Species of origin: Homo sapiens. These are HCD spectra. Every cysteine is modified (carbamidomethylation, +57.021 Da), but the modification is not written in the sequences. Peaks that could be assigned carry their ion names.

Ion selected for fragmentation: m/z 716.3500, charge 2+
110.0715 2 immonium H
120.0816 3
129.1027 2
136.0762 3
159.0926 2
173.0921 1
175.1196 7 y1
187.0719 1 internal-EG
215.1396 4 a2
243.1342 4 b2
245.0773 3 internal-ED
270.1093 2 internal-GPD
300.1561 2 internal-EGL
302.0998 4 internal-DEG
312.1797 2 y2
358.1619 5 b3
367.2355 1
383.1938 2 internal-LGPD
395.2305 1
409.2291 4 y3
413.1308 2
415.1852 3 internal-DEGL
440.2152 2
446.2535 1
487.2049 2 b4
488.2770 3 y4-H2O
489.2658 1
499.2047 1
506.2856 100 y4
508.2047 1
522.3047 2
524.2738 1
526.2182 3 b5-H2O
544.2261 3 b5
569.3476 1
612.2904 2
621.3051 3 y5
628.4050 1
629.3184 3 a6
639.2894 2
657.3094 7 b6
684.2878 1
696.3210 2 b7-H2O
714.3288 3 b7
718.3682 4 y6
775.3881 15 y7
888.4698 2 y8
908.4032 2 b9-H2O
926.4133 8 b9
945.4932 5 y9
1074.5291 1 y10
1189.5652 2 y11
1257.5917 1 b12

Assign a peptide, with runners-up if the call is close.
LEDEGLGPDPPHR - secure, 99%

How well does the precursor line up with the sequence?
The theoretical m/z is 716.3468, which gives an error of +4.5 ppm.

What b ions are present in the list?
b2, b3, b4, b5, b6, b7, b9 and b12.